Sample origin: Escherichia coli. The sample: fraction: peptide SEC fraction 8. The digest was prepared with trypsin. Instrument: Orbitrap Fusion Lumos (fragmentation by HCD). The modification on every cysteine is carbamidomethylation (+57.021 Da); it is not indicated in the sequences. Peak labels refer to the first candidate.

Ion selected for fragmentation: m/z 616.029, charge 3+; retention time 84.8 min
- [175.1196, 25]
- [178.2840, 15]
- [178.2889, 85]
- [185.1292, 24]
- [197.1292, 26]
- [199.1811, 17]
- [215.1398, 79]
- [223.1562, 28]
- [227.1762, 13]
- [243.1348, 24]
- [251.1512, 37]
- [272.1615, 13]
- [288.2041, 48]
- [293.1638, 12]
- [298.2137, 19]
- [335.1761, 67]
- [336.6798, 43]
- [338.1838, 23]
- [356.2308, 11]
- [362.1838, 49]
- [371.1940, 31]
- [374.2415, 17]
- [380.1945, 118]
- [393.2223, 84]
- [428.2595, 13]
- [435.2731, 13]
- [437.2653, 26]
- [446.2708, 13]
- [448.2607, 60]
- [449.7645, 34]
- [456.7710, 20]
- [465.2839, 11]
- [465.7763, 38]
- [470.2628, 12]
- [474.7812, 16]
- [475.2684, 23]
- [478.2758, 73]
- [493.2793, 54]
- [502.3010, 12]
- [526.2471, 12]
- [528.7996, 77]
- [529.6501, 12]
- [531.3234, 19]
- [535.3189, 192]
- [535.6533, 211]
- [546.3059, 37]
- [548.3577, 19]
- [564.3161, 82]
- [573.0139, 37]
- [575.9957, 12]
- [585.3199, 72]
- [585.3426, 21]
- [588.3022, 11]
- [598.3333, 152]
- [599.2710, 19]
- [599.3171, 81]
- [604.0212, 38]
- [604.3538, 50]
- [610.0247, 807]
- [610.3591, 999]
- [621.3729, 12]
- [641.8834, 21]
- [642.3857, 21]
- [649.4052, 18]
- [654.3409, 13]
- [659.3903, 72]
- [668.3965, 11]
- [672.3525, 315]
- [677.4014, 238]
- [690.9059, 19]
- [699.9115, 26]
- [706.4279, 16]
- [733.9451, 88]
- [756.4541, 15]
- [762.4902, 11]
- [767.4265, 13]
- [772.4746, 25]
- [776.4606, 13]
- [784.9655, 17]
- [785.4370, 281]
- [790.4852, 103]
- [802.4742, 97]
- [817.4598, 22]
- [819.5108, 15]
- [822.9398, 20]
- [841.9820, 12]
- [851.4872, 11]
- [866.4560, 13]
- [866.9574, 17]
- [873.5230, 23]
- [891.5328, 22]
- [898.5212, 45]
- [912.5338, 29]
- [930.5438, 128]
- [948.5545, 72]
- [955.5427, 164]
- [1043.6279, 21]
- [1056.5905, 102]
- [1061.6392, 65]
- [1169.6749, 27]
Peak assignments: [(185.1292, "int. IA"), (199.1811, "int. LL-CO"), (215.1398, "a2"), (223.1562, "int. IH-CO"), (227.1762, "int. LL"), (243.1348, "b2"), (251.1512, "int. IH"), (272.1615, "int. LTG"), (293.1638, "y5 2+"), (298.2137, "int. IAL"), (335.1761, "y3"), (336.6798, "y6 2+"), (338.1838, "int. LSH"), (362.1838, "b3-H2O"), (380.1945, "b3"), (393.2223, "y7 2+"), (435.2731, "int. IHIA"), (437.2653, "b8-H2O 2+"), (446.2708, "b8 2+"), (448.2607, "y4"), (449.7645, "y8 2+"), (465.2839, "a4"), (465.7763, "b9-H2O 2+"), (474.7812, "b9 2+"), (475.2684, "b4-H2O"), (478.2758, "y9 2+"), (493.2793, "b4"), (528.7996, "y10 2+"), (531.3234, "b10 2+"), (535.3189, "y15 3+"), (535.6533, "y15 3+ isotope"), (546.3059, "b5-H2O"), (564.3161, "b5"), (573.0139, "y16 3+"), (585.3199, "y5"), (585.3426, "y11 2+"), (610.0247, "prec-H2O 3+"), (610.3591, "prec-H2O 3+ isotope"), (641.8834, "y12 2+"), (642.3857, "y12 2+ isotope"), (649.4052, "a6"), (654.3409, "y6-H2O"), (659.3903, "b6-H2O"), (668.3965, "y13-H2O 2+"), (672.3525, "y6"), (677.4014, "b6"), (690.9059, "b13-H2O 2+"), (699.9115, "b13 2+"), (733.9451, "y14 2+"), (756.4541, "b14 2+"), (762.4902, "a7"), (767.4265, "y7-H2O"), (772.4746, "b7-H2O"), (784.9655, "b15 2+"), (785.4370, "y7"), (790.4852, "b7"), (802.4742, "y15 2+"), (873.5230, "b8-H2O"), (891.5328, "b8"), (898.5212, "y8"), (930.5438, "b9-H2O"), (948.5545, "b9"), (955.5427, "y9"), (1043.6279, "b10-H2O"), (1056.5905, "y10"), (1061.6392, "b10"), (1169.6749, "y11")]
Possible identities:
  EIHIALLTGLLSHIGMK (prob. 0.99)
PTMs: none
Chemical formula: C84H144N22O22S
Calculated monoisotopic mass: 1845.0546 Da
Source protein: ATP-dependent RNA helicase HrpA (hrpA, P43329)
Position in protein: 621-637